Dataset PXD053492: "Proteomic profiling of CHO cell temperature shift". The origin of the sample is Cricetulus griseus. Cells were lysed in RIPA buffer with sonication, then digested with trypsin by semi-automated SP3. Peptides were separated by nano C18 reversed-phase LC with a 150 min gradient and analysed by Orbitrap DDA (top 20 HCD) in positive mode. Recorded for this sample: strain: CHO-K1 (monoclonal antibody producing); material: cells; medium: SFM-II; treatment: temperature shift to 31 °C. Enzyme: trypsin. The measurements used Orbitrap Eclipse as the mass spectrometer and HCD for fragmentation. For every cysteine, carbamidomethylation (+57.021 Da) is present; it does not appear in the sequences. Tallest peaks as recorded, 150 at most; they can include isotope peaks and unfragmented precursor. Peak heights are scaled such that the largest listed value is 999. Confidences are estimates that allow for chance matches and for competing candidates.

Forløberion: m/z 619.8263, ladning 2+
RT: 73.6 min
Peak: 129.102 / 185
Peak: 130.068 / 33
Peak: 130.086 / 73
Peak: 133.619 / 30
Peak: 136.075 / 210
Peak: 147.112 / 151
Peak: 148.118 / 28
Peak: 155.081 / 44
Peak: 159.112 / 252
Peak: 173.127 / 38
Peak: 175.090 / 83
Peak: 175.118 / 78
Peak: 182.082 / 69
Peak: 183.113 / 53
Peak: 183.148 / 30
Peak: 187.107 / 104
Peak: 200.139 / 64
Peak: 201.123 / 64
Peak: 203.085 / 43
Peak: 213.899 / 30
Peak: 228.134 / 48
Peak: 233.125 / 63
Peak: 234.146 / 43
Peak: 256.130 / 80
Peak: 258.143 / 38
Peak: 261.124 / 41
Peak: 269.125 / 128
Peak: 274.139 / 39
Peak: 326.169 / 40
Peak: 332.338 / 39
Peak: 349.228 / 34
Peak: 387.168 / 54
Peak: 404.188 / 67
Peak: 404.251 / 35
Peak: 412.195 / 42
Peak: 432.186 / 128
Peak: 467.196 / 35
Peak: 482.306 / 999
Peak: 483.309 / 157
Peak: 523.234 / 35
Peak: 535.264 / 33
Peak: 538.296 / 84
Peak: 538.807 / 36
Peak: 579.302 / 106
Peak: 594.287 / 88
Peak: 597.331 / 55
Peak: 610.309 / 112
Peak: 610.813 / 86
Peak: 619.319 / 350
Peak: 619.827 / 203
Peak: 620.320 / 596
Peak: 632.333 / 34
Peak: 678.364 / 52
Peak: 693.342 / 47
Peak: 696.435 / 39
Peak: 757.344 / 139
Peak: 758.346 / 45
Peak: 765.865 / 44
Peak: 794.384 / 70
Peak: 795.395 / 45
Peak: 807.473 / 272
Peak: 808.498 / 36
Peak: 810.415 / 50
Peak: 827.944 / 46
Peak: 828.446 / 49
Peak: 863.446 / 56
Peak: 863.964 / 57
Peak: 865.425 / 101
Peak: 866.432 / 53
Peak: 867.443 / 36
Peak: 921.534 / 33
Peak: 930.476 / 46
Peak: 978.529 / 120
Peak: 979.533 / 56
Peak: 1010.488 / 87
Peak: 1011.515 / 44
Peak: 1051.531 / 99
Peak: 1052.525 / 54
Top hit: YPGNPLDPPLR (prob. 0.99)
Modifications: none; Molecular formula: C57H87N15O16; Monoisotopic mass: 1237.6455 Da; Matched intensity: 40%; Cleavages seen: 6 of 10; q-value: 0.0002; Precursor neutral mass: 1237.638 Da
What each peak is: y4 = 482.306, y7 = 807.473, immonium Y = 136.075, precursor 2+ = 619.827, y4 isotope = 483.309, b7 = 757.344, b4 = 432.186, PGN internal = 269.125, y9 = 978.529, PGNPLD internal = 594.287, y10 2+ = 538.296, y1 = 175.118, a4 = 404.188, a2 = 233.125, y9 isotope = 979.533, y5 = 597.331, b7 isotope = 758.346, b2 = 261.124, PLD internal = 326.169